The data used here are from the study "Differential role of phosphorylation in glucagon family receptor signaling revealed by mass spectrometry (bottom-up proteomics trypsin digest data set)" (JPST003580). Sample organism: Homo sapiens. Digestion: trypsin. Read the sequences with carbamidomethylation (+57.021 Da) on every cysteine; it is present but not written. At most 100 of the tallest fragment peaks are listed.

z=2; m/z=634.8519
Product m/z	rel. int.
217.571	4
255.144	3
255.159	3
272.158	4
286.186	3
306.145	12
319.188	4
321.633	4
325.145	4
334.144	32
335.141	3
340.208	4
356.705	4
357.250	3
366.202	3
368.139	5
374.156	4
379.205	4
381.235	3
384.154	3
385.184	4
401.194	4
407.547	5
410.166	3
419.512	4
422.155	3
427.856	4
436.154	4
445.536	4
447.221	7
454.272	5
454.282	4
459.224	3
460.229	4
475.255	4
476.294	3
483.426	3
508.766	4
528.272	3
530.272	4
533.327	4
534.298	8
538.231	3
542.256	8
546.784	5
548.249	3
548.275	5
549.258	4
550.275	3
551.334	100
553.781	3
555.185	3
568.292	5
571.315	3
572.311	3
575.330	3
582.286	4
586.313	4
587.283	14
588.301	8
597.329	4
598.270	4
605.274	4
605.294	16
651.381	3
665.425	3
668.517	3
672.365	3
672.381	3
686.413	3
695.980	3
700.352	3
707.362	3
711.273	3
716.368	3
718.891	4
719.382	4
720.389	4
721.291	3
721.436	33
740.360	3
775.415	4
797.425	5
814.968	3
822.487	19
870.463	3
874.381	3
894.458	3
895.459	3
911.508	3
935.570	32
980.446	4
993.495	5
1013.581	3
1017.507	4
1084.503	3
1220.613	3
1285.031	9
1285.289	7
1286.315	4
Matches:
- MTTLKEAVTFK, probability 90%
Protein match: Zinc finger protein 225 (ZNF225, Q9UK10)
Location: 1-11
Neutral mass: 1267.689 Da
What each peak is: 334.144 -> b3, 935.570 -> y8, 822.487 -> y7, 379.205 -> b7-H2O++, 775.415 -> b7, 575.330 -> b5, 476.294 -> y4-H2O